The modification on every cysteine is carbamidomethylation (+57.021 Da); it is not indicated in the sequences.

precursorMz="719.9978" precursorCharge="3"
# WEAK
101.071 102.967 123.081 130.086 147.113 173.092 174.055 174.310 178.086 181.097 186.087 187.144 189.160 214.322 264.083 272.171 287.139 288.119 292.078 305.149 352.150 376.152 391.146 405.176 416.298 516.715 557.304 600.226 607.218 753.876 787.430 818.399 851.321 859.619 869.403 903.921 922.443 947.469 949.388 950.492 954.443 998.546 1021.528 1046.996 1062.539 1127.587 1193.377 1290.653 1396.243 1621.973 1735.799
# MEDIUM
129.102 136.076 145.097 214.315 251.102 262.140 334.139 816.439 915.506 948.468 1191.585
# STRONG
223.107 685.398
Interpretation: SYTADDGSAVEM[+15.9949]VMPGDRIK
Confidence: 0.99
Modifications: oxidation on M12
Calculated mass: 2156.9718 Da
Mass error: -0.1 ppm
Intensity explained: 68%
Backbone bonds with an ion: 11 of 19
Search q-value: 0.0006
Source protein: Elongation factor Tu (tuf, P74227)
Species: Synechocystis sp.
Stretches of unproven order: S1-Y2, D5-A9, P15-D17, R18-I19
Peak assignments:
147.113  y1
416.298  y3
685.398  y6
816.439  y7
915.506  y8
1062.539  y9
1191.585  y10
1290.653  y11
1735.799  y16
903.921  y17²⁺
954.443  y18²⁺
251.102  b2
352.150  b3
129.102  y1-H2O
130.086  y1-NH3
998.546  y9-CH4SO
1127.587  y10-CH4SO
922.443  y18-CH4SO²⁺
334.139  b3-H2O
405.176  b4-H2O
949.388  b10-H2O
223.107  a2
145.097  internal-TA-CO
173.092  internal-TA
288.119  internal-TAD
376.152  internal-VEM[+15.9949]
136.076  imm. Y

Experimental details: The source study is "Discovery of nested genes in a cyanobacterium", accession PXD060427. Sample origin: Synechocystis sp. PCC 6803. The study combined ribosome profiling and deep proteomics to identify nested genes in the cyanobacterium Synechocystis sp. PCC 6803. FLAG-tagged proteins, including nested-gene products and their host-gene products, with sfGFP-FLAG as control, were expressed from a rhamnose-inducible plasmid and subjected to anti-FLAG co-immunoprecipitation in triplicate. Sample conditions: strain: PCC 6803; material: cells; genotype: wild type with plasmid pVZ322S expressing Slr1079-3xFLAG; treatment: bait: Slr1079-3xFLAG; time: 24 h after rhamnose induction; medium: CD medium (high-density cultivation); extract: anti-FLAG co-immunoprecipitation eluate. Proteolytic enzyme: trypsin. Which instrument? Q Exactive HF. Where isotope peaks gave a fragment's charge, it was converted to its singly charged m/z.